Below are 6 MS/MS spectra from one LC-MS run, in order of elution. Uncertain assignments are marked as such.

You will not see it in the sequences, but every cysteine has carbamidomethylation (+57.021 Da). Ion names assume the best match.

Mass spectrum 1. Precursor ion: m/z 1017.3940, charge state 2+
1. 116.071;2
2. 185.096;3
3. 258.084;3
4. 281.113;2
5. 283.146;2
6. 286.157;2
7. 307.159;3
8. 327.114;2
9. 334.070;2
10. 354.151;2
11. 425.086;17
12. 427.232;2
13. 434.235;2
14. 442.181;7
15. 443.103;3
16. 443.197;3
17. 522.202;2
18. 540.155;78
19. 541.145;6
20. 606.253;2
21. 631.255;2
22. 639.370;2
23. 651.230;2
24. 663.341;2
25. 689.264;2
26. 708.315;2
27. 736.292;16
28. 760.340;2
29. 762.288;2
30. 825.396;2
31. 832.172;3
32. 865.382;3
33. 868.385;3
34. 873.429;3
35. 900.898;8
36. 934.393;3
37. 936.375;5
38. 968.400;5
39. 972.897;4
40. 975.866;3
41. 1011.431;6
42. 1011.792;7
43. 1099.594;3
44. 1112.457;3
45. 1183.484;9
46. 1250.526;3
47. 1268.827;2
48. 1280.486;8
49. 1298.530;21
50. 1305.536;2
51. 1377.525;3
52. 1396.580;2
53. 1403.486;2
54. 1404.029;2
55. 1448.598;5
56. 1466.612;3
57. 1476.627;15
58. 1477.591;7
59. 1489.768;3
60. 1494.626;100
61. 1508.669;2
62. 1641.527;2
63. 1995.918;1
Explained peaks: y1 at 116.071, y3 at 443.103, y4 at 540.155, b6 at 631.255, b10 at 1112.457, b11 at 1183.484, b12 at 1298.530, b14 at 1494.626, y3-H2O at 425.086, y4-H3PO4 at 442.181, y12-H3PO4 at 1305.536, b12-H2O at 1280.486, b14-H2O at 1476.627, b14-NH3 at 1477.591, precursor-H3PO4 2+ at 968.400
Potential peptides:
- EDDASIQHTDADPVPCS(+79.97)P (90%)
Theoretical neutral mass: 2032.7721 Da | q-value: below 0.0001

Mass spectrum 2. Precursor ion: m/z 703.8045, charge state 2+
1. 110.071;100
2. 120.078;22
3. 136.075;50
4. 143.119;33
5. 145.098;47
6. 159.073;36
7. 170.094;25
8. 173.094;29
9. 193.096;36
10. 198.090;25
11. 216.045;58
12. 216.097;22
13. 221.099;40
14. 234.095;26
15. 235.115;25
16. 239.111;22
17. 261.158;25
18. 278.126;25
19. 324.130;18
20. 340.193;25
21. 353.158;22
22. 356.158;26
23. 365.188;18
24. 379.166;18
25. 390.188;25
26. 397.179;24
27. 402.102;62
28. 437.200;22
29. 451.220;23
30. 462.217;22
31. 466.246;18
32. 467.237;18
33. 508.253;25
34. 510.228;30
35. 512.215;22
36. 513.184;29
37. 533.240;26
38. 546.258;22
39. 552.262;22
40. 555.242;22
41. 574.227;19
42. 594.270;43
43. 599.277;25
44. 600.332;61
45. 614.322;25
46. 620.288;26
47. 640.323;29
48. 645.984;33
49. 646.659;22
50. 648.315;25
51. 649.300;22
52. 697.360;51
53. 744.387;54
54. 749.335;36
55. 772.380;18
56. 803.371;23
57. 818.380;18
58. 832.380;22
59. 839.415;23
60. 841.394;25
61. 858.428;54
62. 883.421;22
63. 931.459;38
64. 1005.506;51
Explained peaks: y3 at 261.158, y6 at 600.332, y8 at 744.387, y9 at 858.428, y10 at 1005.506, b3 at 402.102, y9-NH3 at 841.394, Imm-Y at 136.075
Potential peptides:
- TGY(+79.97)FNGSPLEGGK (90%)
Theoretical neutral mass: 1405.5915 Da | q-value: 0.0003

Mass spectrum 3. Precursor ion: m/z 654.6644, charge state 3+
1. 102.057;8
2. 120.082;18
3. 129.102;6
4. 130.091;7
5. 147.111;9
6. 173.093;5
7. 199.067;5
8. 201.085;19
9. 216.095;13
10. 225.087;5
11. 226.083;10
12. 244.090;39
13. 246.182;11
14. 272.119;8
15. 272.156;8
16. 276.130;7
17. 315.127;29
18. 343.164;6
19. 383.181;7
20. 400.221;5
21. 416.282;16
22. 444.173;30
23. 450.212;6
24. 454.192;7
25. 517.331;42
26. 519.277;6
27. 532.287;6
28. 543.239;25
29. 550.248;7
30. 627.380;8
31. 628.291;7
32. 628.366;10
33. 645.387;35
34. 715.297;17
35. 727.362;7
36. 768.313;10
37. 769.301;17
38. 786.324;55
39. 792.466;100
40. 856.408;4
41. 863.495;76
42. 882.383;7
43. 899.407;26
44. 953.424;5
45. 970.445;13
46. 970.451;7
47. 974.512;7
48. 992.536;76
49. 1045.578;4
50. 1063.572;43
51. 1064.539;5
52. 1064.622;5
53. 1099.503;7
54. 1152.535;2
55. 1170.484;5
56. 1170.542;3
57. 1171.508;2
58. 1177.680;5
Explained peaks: y1 at 147.111, y2 at 246.182, y4 at 416.282, y5 at 517.331, y6 at 645.387, y7 at 792.466, y8 at 863.495, y9 at 992.536, y10 at 1063.572, y10 2+ at 532.287, b2 at 244.090, b3 at 315.127, b4 at 444.173, b5 at 543.239, b7 at 715.297, b8 at 786.324, b9 at 899.407, b10 at 970.445, b11 at 1099.503, b12 at 1170.542, y1-H2O at 129.102, y6-H2O at 627.380, y6-NH3 at 628.366, y9-H2O at 974.512, y10-H2O at 1045.578, b2-H2O at 226.083, b8-H2O at 768.313, b8-NH3 at 769.301, b9-NH3 at 882.383, b10-NH3 at 953.424, b12-H2O at 1152.535, a2 at 216.095, int EA-CO at 173.093, int EA at 201.085, Imm-F at 120.082
Potential peptides:
- NEAEVGDALAEAFQTGLVK (99%)
Theoretical neutral mass: 1960.9742 Da | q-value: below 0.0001

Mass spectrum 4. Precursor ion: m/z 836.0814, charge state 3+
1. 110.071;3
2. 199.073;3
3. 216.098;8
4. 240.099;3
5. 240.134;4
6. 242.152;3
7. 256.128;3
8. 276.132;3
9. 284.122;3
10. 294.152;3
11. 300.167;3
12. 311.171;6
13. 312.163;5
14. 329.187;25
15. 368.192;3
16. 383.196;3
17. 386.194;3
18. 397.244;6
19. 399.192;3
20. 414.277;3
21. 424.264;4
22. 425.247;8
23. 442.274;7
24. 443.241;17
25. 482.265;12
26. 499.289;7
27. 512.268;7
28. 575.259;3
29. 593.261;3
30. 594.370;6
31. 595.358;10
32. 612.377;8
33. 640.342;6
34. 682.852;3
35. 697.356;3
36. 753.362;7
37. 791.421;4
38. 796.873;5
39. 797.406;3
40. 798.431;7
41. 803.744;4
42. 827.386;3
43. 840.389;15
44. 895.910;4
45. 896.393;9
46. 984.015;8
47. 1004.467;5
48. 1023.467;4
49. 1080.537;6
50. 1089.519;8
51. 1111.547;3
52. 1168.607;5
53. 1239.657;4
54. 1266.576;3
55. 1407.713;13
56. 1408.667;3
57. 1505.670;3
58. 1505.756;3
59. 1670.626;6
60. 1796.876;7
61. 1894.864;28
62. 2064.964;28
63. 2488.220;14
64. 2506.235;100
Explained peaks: y4 at 443.241, y8 at 896.393, y10 at 1080.537, y12 at 1266.576, y14 at 1408.667, y15 2+ at 753.362, y16 2+ at 796.873, y17 2+ at 840.389, y19 at 1894.864, y20 2+ at 1004.467, y21 at 2064.964, y22 2+ at 1089.519, b2 at 216.098, b3 at 329.187, b4 at 442.274, b5 at 499.289, b6 at 612.377, y5-H3PO4 at 512.268, y6-H3PO4 at 640.342, y8-H3PO4 at 798.431, y12-H3PO4 at 1168.607, y13-H3PO4 at 1239.657, y15-H3PO4 at 1407.713, y18-NH3 2+ at 895.910, y19-H3PO4 at 1796.876, y21-H3PO4 2+ at 984.015, b2-NH3 at 199.073, b3-H2O at 311.171, b4-H2O at 424.264, b4-NH3 at 425.247, b5-NH3 at 482.265, b6-H2O at 594.370, precursor at 2506.235, int PAA at 240.134, int SPA at 256.128
Potential peptides:
- QSLIGISQSSPAAGEALSAKS(+79.97)PNGR (98%)
Theoretical neutral mass: 2505.2224 Da

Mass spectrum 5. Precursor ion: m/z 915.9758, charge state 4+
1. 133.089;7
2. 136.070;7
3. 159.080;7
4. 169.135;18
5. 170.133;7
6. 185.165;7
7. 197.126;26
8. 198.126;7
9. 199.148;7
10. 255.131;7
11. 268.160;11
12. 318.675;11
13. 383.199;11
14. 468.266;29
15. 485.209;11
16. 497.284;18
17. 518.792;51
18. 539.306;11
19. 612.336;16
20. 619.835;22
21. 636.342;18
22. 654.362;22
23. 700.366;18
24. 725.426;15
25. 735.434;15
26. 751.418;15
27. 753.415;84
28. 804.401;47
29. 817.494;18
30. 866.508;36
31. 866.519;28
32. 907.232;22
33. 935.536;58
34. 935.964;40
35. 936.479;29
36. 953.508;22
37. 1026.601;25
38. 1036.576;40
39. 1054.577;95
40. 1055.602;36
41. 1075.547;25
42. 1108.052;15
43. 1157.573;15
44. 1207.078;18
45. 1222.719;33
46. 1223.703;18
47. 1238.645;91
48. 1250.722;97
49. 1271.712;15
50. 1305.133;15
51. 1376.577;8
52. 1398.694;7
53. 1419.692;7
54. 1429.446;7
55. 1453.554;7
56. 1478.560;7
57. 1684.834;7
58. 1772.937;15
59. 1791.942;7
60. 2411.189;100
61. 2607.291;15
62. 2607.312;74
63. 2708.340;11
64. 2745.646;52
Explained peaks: y6 at 700.366, y12 at 1238.645, y17 2+ at 935.964, y21 2+ at 1108.052, y22 2+ at 1157.573, y23 at 2411.189, y23 3+ at 804.401, y25 at 2607.312, y26 at 2708.340, b4 at 468.266, b6 at 654.362, b7 at 753.415, b8 at 866.508, b10 at 1054.577, b12 at 1250.722, b6-H2O at 636.342, b6-H2O 2+ at 318.675, b9-H2O at 935.536, b10-H2O at 1036.576, b10-H2O 2+ at 518.792, b18-H2O at 1772.937, a10 at 1026.601, a12 at 1222.719
Potential peptides:
- RVPDVSVLSTPVPVADGTPILQT(+79.97)PPASSVHESVTK (80%)
- RVPDVSVLSTPVPVADGT(+79.97)PILQTPPASSVHESVTK (10%)

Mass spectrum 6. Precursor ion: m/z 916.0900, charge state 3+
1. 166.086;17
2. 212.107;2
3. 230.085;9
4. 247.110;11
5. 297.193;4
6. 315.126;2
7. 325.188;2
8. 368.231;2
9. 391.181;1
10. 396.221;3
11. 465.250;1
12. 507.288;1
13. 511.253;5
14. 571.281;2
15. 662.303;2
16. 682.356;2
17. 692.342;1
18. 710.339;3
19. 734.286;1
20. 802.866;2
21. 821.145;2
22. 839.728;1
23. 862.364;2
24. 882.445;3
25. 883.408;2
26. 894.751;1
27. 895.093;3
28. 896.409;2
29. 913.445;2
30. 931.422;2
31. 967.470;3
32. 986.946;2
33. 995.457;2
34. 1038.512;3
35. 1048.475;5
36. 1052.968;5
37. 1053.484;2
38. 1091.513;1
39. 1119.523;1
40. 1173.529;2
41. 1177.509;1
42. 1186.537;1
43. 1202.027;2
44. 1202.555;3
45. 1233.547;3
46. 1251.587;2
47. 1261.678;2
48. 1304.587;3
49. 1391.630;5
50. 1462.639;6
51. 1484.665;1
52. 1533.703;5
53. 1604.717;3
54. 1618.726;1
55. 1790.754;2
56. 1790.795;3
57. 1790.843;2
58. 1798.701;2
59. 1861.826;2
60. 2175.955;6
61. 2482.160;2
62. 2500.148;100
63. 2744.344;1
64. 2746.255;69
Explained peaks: y3 at 391.181, y5 at 662.303, y8 at 1048.475, y9 at 1119.523, y10 at 1233.547, y11 at 1304.587, y12 at 1391.630, y13 at 1462.639, y14 at 1533.703, y15 at 1604.717, y15 2+ at 802.866, y16 at 1790.795, y17 at 1861.826, y17 2+ at 931.422, y18 2+ at 995.457, y19 2+ at 1052.968, y20 at 2175.955, y22 2+ at 1173.529, y24 at 2500.148, b2 at 247.110, b6 at 571.281, y18-NH3 2+ at 986.946, y24-H2O at 2482.160, b6-CH4SO at 507.288, precursor-CH4SO 3+ at 894.751, precursor at 2746.255, int ADQ at 315.126, int PGGL at 325.188, int PGGLA at 396.221, int PGGLAD at 511.253
Potential peptides:
- VM(+15.99)PGGLADQAWAAASANAWAERDEDK (99%)
Theoretical neutral mass: 2745.2453 Da | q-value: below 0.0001

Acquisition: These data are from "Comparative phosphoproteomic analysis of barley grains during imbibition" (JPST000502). Experimental condition: organism: Hordeum vulgare; strain: Golden Promise; material: embryo; extract: phosphopeptide enrichment (HAMMOC, titania). Digestion of the proteins employed trypsin. The measurements were made on TripleTOF 5600.